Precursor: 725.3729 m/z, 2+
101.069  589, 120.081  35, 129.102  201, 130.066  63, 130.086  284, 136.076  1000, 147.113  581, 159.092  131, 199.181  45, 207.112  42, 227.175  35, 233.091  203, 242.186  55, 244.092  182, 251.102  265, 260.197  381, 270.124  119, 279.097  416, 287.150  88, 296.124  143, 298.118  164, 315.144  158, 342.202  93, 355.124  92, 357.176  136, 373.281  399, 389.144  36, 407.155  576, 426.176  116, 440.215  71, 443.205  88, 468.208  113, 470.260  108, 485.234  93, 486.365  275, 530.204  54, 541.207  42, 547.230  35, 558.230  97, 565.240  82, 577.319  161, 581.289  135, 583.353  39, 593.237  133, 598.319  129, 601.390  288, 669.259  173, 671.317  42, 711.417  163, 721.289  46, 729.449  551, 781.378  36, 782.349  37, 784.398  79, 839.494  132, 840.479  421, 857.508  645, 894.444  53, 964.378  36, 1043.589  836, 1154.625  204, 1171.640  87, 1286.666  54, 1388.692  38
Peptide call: YDQWQQDILIK
Estimated probability: 0.99
Modifications: none
Theoretical neutral mass: 1448.7300 Da
Intensity explained: 77%
Bond coverage: 10 of 10
Protein: Dynein heavy chain, cytoplasmic (SMACR_00761, A0A8S9A2I0)
Location: 1167-1177
Observed mass: 1448.731 Da
Identified fragments: y1-H2O (129.102), y1-NH3 (130.086), imm Y (136.076), y1 (147.113), imm W (159.092), int IL-CO (199.181), int IL (227.175), y2-H2O (242.186), int DQ (244.092), a2 (251.102), y2 (260.197), b2 (279.097), int QW-CO (287.150), int QW (315.144), int DIL (342.202), int QDI (357.176), y3 (373.281), b3-H2O (389.144), b3 (407.155), int QWQ (443.205), int QDIL (470.260), int QQDI (485.234), y4 (486.365), int DQWQ (558.230), a4 (565.240), y9-H2O++ (577.319), b4 (593.237), y5 (601.390), b5 (721.289), y6 (729.449), y7-H2O (839.494), y7-NH3 (840.479), y7 (857.508), b7 (964.378), y8 (1043.589), y9-NH3 (1154.625), y9 (1171.640), y10 (1286.666)

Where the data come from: The sample was obtained from Sordaria macrospora. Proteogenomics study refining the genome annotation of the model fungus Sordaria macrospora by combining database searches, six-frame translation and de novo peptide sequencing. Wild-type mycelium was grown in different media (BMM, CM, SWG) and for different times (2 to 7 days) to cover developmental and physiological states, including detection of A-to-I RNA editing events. Enzyme used for proteolysis: trypsin.